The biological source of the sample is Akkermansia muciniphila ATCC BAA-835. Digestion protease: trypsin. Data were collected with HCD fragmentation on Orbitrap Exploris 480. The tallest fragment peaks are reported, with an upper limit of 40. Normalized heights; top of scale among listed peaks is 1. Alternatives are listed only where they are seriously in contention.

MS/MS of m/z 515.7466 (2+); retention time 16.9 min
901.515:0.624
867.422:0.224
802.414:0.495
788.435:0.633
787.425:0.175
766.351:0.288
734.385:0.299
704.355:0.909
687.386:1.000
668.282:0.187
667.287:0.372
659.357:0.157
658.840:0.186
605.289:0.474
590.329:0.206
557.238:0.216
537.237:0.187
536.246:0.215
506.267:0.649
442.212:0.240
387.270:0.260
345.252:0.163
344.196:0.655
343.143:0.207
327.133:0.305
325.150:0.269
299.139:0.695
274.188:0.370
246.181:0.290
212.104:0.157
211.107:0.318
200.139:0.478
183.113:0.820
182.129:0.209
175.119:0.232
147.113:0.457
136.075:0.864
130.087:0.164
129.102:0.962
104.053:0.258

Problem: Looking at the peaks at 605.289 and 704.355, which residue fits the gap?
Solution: The spacing comes out at 99.066. That corresponds to valine (V), residue mass 99.068.

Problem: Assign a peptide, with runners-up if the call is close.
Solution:
1) YYVSEDVR [0.99]

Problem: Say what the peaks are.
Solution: y6 704.36, imm. Y 136.08, a2 299.14, y5 605.29, y2 274.19, b2 327.13, y1 175.12, y7 867.42

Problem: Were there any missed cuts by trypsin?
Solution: There are none.

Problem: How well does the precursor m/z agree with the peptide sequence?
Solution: The m/z calculates to 515.7456, so the error is +1.9 ppm.